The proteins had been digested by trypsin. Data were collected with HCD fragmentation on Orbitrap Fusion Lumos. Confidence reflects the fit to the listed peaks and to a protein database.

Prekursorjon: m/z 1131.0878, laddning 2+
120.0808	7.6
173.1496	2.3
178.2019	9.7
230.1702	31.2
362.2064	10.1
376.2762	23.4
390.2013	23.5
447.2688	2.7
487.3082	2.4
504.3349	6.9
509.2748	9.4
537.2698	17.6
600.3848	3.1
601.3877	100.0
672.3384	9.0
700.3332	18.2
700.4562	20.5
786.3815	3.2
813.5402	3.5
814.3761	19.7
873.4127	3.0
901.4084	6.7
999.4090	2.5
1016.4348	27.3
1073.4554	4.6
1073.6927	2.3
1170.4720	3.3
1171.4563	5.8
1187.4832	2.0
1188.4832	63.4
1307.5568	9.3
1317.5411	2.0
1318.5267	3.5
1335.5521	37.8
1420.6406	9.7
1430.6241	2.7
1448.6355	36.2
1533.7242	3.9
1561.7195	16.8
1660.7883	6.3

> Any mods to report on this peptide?
Yes: a TMT 6/10/11-plex tag on the N-terminus, carbamidomethylation on C1 and a TMT 6/10/11-plex tag on K15.

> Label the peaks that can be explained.
376.2762 y1 +K[TMT6plex] | 504.3349 y2 +Q | 601.3877 y3 +P | 700.4562 y4 +V | 813.5402 y5 +I | 1073.6927 y7 +FL | 390.2013 b1 +[TMT6plex]-C[Carbamidomethyl] | 537.2698 b2 +F | 700.3332 b3 +Y | 814.3761 b4 +N | 901.4084 b5 +S | 1016.4348 b6 +D | 1073.4554 b7 +G | 1188.4832 b8 +D | 1335.5521 b9 +F | 1448.6355 b10 +L | 1561.7195 b11 +I | 1660.7883 b12 +V | 487.3082 y2-NH3 | 999.4090 b6-NH3 | 1170.4720 b8-H2O | 1171.4563 b8-NH3 | 1317.5411 b9-H2O | 1318.5267 b9-NH3 | 1430.6241 b10-H2O | 362.2064 a1 | 509.2748 a2 | 672.3384 a3 | 786.3815 a4 | 873.4127 a5 | 1307.5568 a9 | 1420.6406 a10 | 1533.7242 a11 | 120.0808 Imm-F | 230.1702 cleaved tag

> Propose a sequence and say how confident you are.
  [TMT6plex]-C[Carbamidomethyl]FYNSDGDFLIVPQK[TMT6plex] (99%)